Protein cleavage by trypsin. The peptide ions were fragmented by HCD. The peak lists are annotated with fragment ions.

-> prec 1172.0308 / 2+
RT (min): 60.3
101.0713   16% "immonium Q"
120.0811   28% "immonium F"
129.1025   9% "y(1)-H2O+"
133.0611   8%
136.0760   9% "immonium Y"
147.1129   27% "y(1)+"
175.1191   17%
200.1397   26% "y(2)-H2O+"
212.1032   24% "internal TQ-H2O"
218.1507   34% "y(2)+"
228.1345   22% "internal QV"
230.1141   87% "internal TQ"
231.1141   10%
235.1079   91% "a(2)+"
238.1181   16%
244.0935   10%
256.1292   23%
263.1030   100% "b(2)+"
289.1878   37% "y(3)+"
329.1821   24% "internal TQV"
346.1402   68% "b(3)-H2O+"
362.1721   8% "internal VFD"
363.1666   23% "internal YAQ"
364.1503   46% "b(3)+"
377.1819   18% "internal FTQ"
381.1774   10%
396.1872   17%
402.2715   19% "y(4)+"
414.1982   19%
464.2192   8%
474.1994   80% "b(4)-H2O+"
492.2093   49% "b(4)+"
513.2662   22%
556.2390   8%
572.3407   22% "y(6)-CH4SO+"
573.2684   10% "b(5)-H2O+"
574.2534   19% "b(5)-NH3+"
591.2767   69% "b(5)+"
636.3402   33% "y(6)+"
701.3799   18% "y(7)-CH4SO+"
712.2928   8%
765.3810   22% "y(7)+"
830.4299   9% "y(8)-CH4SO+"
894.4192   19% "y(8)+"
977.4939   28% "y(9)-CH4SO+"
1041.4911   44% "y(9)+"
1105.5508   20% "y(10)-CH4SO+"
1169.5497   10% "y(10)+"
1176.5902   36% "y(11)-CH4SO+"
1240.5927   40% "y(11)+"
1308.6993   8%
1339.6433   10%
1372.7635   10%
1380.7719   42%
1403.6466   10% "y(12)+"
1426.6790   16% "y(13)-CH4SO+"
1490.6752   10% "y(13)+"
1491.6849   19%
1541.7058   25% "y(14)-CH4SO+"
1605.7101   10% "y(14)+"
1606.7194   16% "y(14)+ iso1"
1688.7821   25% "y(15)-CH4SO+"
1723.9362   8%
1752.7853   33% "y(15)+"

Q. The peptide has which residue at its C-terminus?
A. Residue: lysine (K).

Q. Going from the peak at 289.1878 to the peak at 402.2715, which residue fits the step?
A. A difference of 113.0837 is observed; it matches leucine or isoleucine (L/I), residue mass 113.0841.

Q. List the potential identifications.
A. DFTQVFDSYAQFEESM[+15.9949]IAAK
Conf.: firm

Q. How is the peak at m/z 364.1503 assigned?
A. The ion b(3)+ accounts for m/z 364.1503: the first 3 residues (DFT), charge 1+.